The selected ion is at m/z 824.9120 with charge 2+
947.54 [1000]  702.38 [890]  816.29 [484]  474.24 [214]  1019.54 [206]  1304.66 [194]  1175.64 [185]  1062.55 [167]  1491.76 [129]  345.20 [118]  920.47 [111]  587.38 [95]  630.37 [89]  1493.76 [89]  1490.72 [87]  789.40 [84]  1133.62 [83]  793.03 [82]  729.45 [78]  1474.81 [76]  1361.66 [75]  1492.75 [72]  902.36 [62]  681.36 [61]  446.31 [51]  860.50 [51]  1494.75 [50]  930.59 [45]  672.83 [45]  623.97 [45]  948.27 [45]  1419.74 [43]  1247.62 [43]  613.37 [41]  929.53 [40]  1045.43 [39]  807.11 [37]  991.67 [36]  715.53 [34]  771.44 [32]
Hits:
* [TMT6plex]-DELDSMVNNNIR, 0.99
Mods: a TMT 6/10/11-plex tag on the N-terminus
Elemental formula: C64[13C]4H114N19[15N]O25S
Calculated mass: 1647.8089 Da
Matched intensity: 84%
Cleavages seen: 11 of 11
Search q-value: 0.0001
Protein: Fanconi anemia group J protein (BRIP1, Q9BX63)
Precursor neutral mass: 1647.809 Da
Stretches of unproven order: none
Assignments:
345.20: b1
446.31: a2
474.24: b2
587.38: b3
613.37: y5-NH3
630.37: y5
702.38: b4
729.45: y6
771.44: b5-H2O
789.40: b5
816.29: precursor-H2O++
860.50: y7
902.36: b6-H2O
920.47: b6
929.53: y8-H2O
930.59: y8-NH3
947.54: y8
1019.54: b7
1045.43: y9-NH3
1062.55: y9
1133.62: b8
1175.64: y10
1247.62: b9
1304.66: y11
1361.66: b10
1474.81: b11

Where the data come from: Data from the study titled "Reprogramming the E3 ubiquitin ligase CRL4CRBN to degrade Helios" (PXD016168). Species: Homo sapiens. The sample: run type: fraction series; strain: Jurkat; material: cells; health: T-cell acute lymphoblastic leukemia cell line; time: 4 hours; tmt channels: vehicle (DMSO) x3, ALV1 1 µM, ALV2 1 µM; fraction: 10. The digesting enzyme was trypsin. Fragment spectra were generated by CID and measured on Orbitrap Fusion Lumos. Fragment m/z values are accurate only to about 0.5.